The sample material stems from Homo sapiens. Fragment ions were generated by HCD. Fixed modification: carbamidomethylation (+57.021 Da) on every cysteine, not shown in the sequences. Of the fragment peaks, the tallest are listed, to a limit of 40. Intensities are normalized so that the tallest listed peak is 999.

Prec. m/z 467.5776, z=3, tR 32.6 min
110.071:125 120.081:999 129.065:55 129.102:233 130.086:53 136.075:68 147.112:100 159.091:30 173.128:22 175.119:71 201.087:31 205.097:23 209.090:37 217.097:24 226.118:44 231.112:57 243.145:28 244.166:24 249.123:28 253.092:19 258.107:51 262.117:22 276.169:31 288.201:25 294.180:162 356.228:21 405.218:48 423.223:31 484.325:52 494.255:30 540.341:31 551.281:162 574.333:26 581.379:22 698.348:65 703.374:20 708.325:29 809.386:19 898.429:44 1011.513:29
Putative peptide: FNKLAEFGAEFK
Reliability: 0.99
Mods: none
Elemental formula: C67H97N15O18
Calculated monoisotopic mass: 1399.7136 Da
Precursor error: -1.9 ppm
Cleavages seen: 10 of 11
Species: Homo sapiens
Marked peaks: 120.081 [immonium F]; 129.102 [y1-H2O]; 294.180 [y2]; 551.281 [y5]; 147.112 [y1]; 698.348 [y6]; 129.065 [internal GA]; 130.086 [y1-NH3]; 258.107 [internal GAE]; 898.429 [y8]; 201.087 [internal AE]; 276.169 [y2-H2O]; 423.223 [y3]; 494.255 [y4]; 1011.513 [y9]; 243.145 [b4-H2O^2]; 574.333 [b5]; 205.097 [internal FG]; 262.117 [b2]; 356.228 [internal NKL]; 703.374 [b6]; 809.386 [y7-H2O]